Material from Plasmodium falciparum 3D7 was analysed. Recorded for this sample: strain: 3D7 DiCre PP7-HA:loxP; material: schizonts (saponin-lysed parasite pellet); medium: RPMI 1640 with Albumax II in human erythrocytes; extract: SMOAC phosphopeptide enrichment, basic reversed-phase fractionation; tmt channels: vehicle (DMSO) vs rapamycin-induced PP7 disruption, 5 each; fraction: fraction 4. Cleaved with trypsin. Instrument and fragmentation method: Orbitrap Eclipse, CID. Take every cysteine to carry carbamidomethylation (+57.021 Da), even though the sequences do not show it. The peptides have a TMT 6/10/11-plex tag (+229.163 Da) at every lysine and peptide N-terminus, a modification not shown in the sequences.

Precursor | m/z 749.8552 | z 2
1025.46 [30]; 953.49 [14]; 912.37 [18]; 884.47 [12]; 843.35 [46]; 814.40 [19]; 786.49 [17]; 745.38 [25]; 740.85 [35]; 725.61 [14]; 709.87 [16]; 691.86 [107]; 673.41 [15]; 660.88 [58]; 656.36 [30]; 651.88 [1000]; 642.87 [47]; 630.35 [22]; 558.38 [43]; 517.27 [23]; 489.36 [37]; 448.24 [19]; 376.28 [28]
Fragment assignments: y1 (376.28), b2 (448.24), y2 (489.36), b3-H3PO4 (517.27), y3-H3PO4 (558.38), b4-H3PO4 (630.35), y3 (656.36), y4-H3PO4 (673.41), precursor-H2O++ (740.85), b5-H3PO4 (745.38), y5-H3PO4 (786.49), b5 (843.35), y5 (884.47), b6-H3PO4 (912.37), y6-H3PO4 (953.49), b7-H3PO4 (1025.46)
Peptide candidates:
  SMS(+79.97)IDS(+79.97)LK	near certain, 98%
Chemical formula: C52[13C]8H107N11[15N]2O24P2S
Monoisotopic mass: 1497.6957 Da
Error: +0.1 ppm
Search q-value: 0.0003
Measured neutral mass: 1497.696 Da